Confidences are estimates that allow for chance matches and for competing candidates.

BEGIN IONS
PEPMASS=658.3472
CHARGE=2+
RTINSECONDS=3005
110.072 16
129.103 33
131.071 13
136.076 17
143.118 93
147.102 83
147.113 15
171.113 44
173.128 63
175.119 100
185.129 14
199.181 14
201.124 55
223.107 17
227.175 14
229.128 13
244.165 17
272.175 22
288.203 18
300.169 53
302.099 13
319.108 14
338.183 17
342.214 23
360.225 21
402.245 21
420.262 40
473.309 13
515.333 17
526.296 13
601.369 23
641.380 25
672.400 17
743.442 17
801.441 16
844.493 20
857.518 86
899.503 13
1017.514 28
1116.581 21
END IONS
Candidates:
  AVDDATAAGAIAAAK	0.99
PTMs: none | Formula: C55H94N16O21 | Error: +1.4 ppm | Bonds covered: 8 of 14 | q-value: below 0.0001 | Taxon: Chlamydomonas reinhardtii | Order not fixed by the main ion series: A1-V2, D3-A5, G9-A10
Peak identities:
mz,ion
129.103,y1-H2O
143.118,a2
147.113,y1
171.113,b2
201.124,y2-NH3
302.099,int. DDA
342.214,y4-H2O
360.225,y4
473.309,y5
601.369,y7
672.400,y8
743.442,y9
844.493,y10

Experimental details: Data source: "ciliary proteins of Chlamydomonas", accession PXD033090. This sample is of Chlamydomonas reinhardtii origin. Proteins were digested with trypsin. Instrument: Q Exactive HF; fragmentation: HCD.